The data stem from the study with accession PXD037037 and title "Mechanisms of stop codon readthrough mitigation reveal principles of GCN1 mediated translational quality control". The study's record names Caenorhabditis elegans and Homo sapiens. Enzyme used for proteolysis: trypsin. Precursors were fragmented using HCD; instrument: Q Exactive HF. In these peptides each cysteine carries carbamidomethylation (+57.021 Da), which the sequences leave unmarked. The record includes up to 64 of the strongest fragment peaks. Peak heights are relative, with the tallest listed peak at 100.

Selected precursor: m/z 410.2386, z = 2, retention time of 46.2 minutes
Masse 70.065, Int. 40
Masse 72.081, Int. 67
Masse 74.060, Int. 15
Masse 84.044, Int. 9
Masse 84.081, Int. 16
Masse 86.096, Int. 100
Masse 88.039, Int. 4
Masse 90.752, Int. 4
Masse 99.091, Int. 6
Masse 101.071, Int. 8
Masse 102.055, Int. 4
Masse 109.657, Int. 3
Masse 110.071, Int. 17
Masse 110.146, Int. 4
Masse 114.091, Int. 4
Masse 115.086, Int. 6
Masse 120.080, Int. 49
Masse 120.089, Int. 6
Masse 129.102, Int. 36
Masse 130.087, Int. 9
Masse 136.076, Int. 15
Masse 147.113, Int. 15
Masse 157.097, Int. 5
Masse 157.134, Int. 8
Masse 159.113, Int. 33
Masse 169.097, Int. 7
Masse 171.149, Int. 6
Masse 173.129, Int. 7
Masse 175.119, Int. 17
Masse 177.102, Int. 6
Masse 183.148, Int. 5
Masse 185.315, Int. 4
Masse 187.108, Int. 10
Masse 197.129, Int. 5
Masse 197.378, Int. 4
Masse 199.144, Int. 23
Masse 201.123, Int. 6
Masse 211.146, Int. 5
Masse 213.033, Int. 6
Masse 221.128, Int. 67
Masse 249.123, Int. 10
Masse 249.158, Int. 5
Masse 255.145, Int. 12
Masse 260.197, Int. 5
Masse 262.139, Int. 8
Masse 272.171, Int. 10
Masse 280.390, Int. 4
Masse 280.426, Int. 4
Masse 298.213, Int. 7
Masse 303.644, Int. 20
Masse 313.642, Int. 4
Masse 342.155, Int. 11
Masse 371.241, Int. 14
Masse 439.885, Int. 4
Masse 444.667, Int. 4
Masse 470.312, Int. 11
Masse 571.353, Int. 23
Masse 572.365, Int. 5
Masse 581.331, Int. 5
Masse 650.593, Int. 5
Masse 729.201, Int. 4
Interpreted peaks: 175.119 y1 +R | 272.171 y2 +P | 371.241 y3 +V | 470.312 y4 +V | 571.353 y5 +T | 249.123 b2 +TF | 255.145 y2-NH3 | 74.060 a1 | 221.128 a2 | 171.149 int VV-CO | 173.129 int TV-CO | 197.129 int VP | 199.144 int VV | 201.123 int TV | 70.065 Imm-P | 72.081 Imm-V | 120.080 Imm-F
Top candidate: TFTVVPR (very strong)
PTMs: none; Chemical formula: C38H62N10O10; Theoretical neutral mass: 818.4650 Da; Bond coverage: 5 of 6; Protein: TM2 domain-containing protein 3 (TM2D3, Q9BRN9)